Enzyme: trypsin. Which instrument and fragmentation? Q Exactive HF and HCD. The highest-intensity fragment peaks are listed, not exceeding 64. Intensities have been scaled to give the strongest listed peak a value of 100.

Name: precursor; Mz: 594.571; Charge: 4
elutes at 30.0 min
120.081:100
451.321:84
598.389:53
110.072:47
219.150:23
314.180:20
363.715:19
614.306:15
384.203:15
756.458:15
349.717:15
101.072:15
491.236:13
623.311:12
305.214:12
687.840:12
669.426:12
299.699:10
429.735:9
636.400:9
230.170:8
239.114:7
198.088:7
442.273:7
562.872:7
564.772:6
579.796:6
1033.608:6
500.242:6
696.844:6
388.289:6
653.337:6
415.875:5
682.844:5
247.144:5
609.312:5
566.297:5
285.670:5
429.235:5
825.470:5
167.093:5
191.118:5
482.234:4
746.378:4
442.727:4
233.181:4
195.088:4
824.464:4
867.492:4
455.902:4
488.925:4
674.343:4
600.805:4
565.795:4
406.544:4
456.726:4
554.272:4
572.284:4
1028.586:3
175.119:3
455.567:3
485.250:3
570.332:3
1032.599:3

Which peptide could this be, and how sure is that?
FVHTSVHGVGHSFVQSAFK[TMTpro]
Match probability: 99%

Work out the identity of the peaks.
451.321 (y1), 598.389 (y2), 299.699 (y2 2+), 669.426 (y3), 756.458 (y4), 247.144 (b2), 384.203 (b3), 485.250 (b4), 572.284 (b5), 579.796 (b11 2+), 623.311 (b12 2+), 415.875 (b12 3+), 696.844 (b13 2+), 746.378 (b14 2+), 867.492 (y5-NH3), 554.272 (b5-H2O), 653.337 (b6-H2O), 614.306 (b12-H2O 2+), 687.840 (b13-H2O 2+), 219.150 (a2), 167.093 (HG-CO internal), 195.088 (HG internal), 239.114 (HT internal), 101.072 (immonium Q), 110.072 (immonium H), 120.081 (immonium F), 305.214 (whole tag)

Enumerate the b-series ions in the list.
b2, b3, b4, b5, b11, b12, b13 and b14.

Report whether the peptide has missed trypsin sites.
No missed sites.